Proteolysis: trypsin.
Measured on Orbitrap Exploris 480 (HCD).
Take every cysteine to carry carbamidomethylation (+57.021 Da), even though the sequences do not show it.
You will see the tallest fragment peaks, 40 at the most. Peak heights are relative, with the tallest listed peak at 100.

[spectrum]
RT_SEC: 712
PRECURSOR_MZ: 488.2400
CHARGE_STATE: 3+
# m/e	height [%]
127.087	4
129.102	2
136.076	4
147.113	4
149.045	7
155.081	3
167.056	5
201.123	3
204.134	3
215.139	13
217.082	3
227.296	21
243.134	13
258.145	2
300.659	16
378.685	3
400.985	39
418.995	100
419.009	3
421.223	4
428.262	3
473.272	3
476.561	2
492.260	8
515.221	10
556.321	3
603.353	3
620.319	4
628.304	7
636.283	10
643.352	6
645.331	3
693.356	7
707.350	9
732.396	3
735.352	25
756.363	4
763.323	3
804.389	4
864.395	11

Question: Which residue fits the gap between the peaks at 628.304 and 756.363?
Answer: Subtraction gives 128.059, which matches the residue mass of glutamine (Q) (128.059).

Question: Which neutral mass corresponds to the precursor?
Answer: The calculation (m/z − 1.00728) × 3 returns 1461.698 Da.

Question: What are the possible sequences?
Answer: {"GERGDLQSQAM(ox)VR": "99%"}

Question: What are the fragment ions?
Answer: b7++ 378.69, y3 421.22, y4-CH4SO 428.26, y4 492.26, b5 515.22, y5-CH4SO 556.32, y5 620.32, b6 628.30, b12-NH3++ 636.28, y6-CH4SO 643.35, y6 707.35, b7 756.36

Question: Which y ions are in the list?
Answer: y3, y4, y5 and y6.

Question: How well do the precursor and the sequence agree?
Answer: The m/z calculates to 488.2404, so the error is -0.9 ppm.

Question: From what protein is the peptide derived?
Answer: Collagen alpha-1(XIV) chain (COL14A1, Q05707), residues 1605 to 1617.

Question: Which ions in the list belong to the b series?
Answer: b5, b6 and b7.